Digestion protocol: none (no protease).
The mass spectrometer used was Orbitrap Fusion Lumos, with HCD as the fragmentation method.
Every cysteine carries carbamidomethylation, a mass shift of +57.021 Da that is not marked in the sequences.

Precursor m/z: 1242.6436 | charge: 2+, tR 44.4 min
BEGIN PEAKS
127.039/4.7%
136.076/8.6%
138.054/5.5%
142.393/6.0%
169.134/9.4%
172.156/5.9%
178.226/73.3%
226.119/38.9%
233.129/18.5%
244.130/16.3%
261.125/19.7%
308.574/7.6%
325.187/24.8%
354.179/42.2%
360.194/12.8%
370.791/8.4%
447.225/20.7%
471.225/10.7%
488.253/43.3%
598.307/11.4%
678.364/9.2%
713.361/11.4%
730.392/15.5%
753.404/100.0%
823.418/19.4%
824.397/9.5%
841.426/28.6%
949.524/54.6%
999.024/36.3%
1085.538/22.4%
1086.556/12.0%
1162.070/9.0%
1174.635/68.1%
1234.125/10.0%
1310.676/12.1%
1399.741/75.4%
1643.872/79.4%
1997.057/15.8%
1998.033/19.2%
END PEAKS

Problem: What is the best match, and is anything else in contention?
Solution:
1. YPVQPQQPFPQPQPVPQQRPQ | high

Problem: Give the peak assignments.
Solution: 136.076 (imm. Y); 226.119 (y2-H2O); 233.129 (a2); 244.130 (y2); 261.125 (b2); 325.187 (int PVQ); 354.179 (int QPQ); 360.194 (b3); 471.225 (b4-NH3); 488.253 (b4); 678.364 (int PVQPQQ); 713.361 (b6); 753.404 (y6); 823.418 (b7-H2O); 824.397 (b7-NH3); 841.426 (b7); 949.524 (y8); 999.024 (y17²⁺); 1085.538 (b9); 1174.635 (y10); 1234.125 (precursor-NH3²⁺); 1399.741 (y12); 1643.872 (y14); 1997.057 (y17)

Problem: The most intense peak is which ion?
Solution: m/z 753.404 is due to y6, that is, the last 6 residues (PQQRPQ), charge 1+.

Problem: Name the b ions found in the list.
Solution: b2, b3, b4, b6, b7 and b9.

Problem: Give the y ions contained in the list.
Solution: y2, y6, y8, y10, y12, y14 and y17.

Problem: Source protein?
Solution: C hordein (I6TEV8, Hordeum vulgare), residues 203 to 223.